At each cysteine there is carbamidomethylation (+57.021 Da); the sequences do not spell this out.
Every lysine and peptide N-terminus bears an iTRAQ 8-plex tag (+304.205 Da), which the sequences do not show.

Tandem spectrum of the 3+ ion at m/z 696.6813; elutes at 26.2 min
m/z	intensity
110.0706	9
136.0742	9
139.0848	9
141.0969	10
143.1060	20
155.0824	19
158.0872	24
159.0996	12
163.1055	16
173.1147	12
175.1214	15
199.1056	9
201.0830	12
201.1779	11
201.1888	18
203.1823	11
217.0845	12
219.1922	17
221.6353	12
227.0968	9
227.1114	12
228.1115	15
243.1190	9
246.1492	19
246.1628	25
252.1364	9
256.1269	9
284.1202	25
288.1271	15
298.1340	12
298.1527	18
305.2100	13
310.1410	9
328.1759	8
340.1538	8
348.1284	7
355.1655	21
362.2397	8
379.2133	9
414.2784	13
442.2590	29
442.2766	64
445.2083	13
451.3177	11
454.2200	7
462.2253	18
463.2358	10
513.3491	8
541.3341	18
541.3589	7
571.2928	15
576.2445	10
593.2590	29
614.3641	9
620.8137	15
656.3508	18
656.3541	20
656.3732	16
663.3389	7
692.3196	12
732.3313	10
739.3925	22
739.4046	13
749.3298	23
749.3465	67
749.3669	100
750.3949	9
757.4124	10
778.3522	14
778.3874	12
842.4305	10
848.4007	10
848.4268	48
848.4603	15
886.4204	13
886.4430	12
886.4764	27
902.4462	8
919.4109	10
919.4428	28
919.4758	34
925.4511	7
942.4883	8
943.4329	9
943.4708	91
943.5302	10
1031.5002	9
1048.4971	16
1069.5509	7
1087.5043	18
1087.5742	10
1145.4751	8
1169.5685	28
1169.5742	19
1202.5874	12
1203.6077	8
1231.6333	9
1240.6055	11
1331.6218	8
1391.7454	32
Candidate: HVDTEGPEAVGVMSEAR
Estimated probability: 99%
PTMs: only the fixed ones | Molecular formula: C80[13C]7H142N25[15N]O31S | Monoisotopic mass: 2087.0260 Da | Mass error: -1.9 ppm | Matched intensity: 40% | Backbone bonds with an ion: 12 of 16 | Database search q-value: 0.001 | Measured neutral mass: 2087.022 Da | Stretches of unproven order: G11-M13, S14-A16
Peak assignments:
175.1214	y1
462.2253	y4
749.3669	y7
848.4268	y8
919.4758	y9
1048.4971	y10
1202.5874	y12
1331.6218	y13
442.2766	b1
221.6353	b1++
541.3341	b2
656.3732	b3
757.4124	b4
379.2133	b4++
886.4430	b5
943.4708	b6
1169.5742	b8
1240.6055	b9
620.8137	b9++
445.2083	y4-NH3
576.2445	y5-NH3
732.3313	y7-NH3
902.4462	y9-NH3
1031.5002	y10-NH3
739.4046	b4-H2O
925.4511	b6-H2O
463.2358	b6-H2O++
739.3925	b12-H2O++
414.2784	a1
513.3491	a2
110.0706	imm H
305.2100	cleaved tag

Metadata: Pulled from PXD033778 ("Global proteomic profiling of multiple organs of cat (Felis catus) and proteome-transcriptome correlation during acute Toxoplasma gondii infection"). Sample: Felis catus. Protease for the digest: trypsin. MS used: TripleTOF 5600.